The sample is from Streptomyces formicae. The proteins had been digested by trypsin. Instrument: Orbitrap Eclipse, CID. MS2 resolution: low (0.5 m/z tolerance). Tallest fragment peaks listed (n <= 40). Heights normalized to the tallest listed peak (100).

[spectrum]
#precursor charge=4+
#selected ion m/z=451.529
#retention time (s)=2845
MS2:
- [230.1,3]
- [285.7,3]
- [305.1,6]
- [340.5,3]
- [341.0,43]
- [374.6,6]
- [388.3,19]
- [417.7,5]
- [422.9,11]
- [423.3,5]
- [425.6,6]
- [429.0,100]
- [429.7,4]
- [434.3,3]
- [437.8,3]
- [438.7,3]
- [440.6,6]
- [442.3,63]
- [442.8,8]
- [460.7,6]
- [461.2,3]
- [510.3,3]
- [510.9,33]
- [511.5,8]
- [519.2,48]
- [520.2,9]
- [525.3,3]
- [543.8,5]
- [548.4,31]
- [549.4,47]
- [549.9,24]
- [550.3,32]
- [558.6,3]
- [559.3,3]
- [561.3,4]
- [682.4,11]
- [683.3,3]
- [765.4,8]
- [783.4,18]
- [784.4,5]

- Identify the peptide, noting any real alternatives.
  (tmtpro)-VDYTHK(tmtpro)K(tmtpro)
Match probability: 95%

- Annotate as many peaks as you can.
  y2^2 +K(tmtpro)K(tmtpro) at 442.3; y3^2 +H at 510.9; y4^2 +T at 561.3; y5^3 +Y at 429.0; b2 +(tmtpro)-VD at 519.2; b3 +Y at 682.4; b4 +T at 783.4; b5^2 +H at 460.7; y1-NH3 at 434.3; b4-H2O at 765.4; b2 M+1 at 520.2; b3 M+1 at 683.3; b4 M+1 at 784.4

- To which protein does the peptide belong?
  Elongation factor G (fusA, A0A291QDD4), residues 506 to 512.

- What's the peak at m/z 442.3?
  Ion: y2^2. m/z: 442.3. Corresponds to the last 2 residues (KK), charge 2+.